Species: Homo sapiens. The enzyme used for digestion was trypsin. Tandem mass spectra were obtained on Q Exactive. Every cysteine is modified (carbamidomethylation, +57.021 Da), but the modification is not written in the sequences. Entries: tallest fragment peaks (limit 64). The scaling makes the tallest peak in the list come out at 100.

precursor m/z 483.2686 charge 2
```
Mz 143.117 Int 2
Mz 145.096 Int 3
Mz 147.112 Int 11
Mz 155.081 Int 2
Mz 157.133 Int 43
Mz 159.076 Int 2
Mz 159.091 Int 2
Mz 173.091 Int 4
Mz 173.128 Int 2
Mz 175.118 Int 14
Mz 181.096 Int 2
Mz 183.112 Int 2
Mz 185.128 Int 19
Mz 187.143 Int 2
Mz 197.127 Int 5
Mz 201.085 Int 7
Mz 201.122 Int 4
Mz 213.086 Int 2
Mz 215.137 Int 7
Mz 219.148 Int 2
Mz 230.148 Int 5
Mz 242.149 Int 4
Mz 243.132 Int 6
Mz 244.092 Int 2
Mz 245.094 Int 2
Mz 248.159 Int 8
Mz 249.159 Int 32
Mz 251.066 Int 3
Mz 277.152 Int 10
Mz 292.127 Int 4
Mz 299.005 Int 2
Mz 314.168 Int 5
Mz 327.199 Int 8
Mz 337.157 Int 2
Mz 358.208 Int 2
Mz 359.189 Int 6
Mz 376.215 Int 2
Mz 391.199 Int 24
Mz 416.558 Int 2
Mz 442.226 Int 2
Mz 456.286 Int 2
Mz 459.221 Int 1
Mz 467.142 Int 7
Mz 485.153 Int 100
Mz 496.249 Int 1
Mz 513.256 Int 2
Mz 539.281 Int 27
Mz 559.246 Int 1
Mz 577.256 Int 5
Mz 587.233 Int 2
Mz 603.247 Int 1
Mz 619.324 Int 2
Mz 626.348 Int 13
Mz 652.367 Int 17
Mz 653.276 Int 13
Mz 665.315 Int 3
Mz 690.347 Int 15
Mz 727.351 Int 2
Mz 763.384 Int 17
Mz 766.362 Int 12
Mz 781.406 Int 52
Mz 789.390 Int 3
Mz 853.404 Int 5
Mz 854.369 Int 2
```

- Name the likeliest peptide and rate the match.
  - ALEIYQTK (99%)

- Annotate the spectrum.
  781.41 [y6] | 157.13 [a2] | 539.28 [y4] | 185.13 [b2] | 763.38 [y6-H2O] | 652.37 [y5] | 147.11 [y1] | 248.16 [y2] | 359.19 [y3-NH3] | 314.17 [b3] | 230.15 [y2-H2O] | 376.22 [y3] | 358.21 [y3-H2O]

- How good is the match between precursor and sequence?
  The calculated m/z is 483.2687, so the error is -0.3 ppm.